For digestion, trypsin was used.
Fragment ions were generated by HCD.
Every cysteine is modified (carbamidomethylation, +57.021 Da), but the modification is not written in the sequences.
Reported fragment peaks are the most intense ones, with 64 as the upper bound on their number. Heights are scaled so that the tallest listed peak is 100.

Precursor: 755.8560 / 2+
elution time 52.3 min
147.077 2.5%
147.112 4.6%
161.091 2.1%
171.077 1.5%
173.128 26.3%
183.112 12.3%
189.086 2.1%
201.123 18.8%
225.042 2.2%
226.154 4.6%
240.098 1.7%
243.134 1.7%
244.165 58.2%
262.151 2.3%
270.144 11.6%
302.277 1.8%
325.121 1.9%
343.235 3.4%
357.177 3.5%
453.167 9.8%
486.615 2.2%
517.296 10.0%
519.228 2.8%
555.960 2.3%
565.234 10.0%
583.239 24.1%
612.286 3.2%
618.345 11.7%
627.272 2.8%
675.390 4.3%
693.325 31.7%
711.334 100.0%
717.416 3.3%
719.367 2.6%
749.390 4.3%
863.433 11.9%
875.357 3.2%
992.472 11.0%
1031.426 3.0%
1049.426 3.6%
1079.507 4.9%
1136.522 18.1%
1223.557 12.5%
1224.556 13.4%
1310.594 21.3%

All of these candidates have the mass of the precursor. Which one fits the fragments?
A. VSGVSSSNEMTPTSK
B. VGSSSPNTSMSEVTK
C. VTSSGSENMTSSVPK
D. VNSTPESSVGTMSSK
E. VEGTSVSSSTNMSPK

Answer: C
Matched b and y ions: 1 for A, 1 for B, 14 for C, 1 for D and 2 for E.

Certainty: almost certain, 99%
Explained peaks:
147.112 y1
244.165 y2
343.235 y3
517.296 y5
618.345 y6
749.390 y7
863.433 y8
992.472 y9
1079.507 y10
1136.522 y11
1223.557 y12
612.286 y12(2+)
1310.594 y13
201.123 b2
226.154 y2-H2O
183.112 b2-H2O
270.144 b3-H2O
357.177 b4-H2O
875.357 b9-H2O
173.128 a2
161.091 TS-CO internal
171.077 TS-H2O internal
189.086 TS internal
1224.556 y12+i